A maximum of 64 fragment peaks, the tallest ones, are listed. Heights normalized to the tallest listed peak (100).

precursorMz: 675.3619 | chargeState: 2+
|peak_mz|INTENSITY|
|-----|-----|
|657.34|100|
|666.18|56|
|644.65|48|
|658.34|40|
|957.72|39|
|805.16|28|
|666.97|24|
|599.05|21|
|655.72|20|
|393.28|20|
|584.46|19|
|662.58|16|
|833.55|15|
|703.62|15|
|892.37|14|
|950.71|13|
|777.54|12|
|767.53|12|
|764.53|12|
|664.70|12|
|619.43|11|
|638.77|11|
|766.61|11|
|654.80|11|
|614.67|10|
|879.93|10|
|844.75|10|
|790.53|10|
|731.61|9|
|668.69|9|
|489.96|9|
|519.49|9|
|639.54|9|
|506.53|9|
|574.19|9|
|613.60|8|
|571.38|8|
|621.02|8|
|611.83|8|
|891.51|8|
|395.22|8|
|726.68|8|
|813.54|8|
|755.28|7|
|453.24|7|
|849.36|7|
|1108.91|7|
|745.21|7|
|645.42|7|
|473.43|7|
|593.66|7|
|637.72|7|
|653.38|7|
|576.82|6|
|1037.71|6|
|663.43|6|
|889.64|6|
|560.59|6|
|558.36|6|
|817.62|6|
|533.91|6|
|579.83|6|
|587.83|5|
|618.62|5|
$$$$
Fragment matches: y(3) +DMK (393.28), y(4) +L (506.53), y(5) +L (619.43), y(6) +F (766.61), y(8) +AL (950.71), y(9) +S (1037.71), y(9)^2+ (519.49), b(7) (584.46), b(8) +F (731.61), b(10) +LL (957.72), precursor-H2O^2+ (666.18)
Peptide: [Acetyl]-AGAASALFLLDMK
Match confidence: very strong
Modified residues: acetylation on the N-terminus; Chemical formula: C61H100N14O18S; Share of listed intensity explained: 23%

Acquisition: Sample organism: Selaginella moellendorffii. Conditions of this sample: run type: fraction series; material: green tissue; extract: native protein extract, size exclusion chromatography; fraction: SEC fraction 05. Enzyme: trypsin. Acquisition instrument: Orbitrap Fusion Lumos. Fragments were measured at unit resolution, so match them within 0.5 m/z.